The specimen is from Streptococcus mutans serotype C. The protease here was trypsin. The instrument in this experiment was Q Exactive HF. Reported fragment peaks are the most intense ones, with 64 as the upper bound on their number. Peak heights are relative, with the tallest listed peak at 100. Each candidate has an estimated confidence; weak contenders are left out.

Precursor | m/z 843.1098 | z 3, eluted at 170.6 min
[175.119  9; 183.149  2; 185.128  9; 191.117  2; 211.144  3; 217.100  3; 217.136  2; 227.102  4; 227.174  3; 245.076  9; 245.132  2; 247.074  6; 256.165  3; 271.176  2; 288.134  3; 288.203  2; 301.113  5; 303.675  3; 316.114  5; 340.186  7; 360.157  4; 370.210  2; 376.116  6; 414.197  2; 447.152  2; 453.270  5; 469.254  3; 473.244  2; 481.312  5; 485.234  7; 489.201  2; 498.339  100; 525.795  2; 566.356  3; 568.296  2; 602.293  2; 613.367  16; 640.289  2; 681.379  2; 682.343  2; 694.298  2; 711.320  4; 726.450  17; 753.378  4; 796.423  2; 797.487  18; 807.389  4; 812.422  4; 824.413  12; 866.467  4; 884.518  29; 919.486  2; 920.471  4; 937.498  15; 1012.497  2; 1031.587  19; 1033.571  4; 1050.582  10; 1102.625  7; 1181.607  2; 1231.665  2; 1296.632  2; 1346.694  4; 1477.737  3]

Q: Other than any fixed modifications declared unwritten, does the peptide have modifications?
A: None.

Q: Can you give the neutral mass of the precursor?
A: Result 2526.308 Da; calc: (m/z − 1.00728) × 3.

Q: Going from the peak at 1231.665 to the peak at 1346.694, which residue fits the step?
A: The interval measures 115.029 and matches aspartate (D), residue mass 115.027.

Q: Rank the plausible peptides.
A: {"ALANDPEILLMDEAFSALDPLIR": "99%"}

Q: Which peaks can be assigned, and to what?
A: 175.12 (y1); 183.15 (int. PL-CO); 185.13 (b2); 211.14 (int. PL); 217.14 (int. LM-CO); 227.10 (int. PE); 227.17 (int. IL); 245.08 (int. DE); 245.13 (int. LM); 247.07 (int. MD); 256.17 (b3); 271.18 (y2-NH3); 288.20 (y2); 301.11 (int. AND); 316.11 (int. DEA); 340.19 (int. PEI); 360.16 (int. LMD); 370.21 (b4); 376.12 (int. MDE); 414.20 (int. LAND); 447.15 (int. MDEA); 453.27 (int. PEIL); 473.24 (int. LLMD); 481.31 (y4-NH3); 485.23 (b5); 489.20 (int. LMDE); 498.34 (y4); 566.36 (int. PEILL); 613.37 (y5); 694.30 (b7-NH3); 726.45 (y6); 796.42 (a8); 797.49 (y7); 807.39 (b8-NH3); 824.41 (b8); 884.52 (y8); 919.49 (b9-H2O); 920.47 (b9-NH3); 937.50 (b9); 1031.59 (y9); 1050.58 (b10); 1102.63 (y10); 1231.67 (y11); 1346.69 (y12); 1477.74 (y13)

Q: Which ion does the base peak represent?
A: The identity of the m/z 498.339 peak is y4: the last 4 residues (PLIR), charge 1+.

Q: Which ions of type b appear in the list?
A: b2, b3, b4, b5, b8, b9 and b10.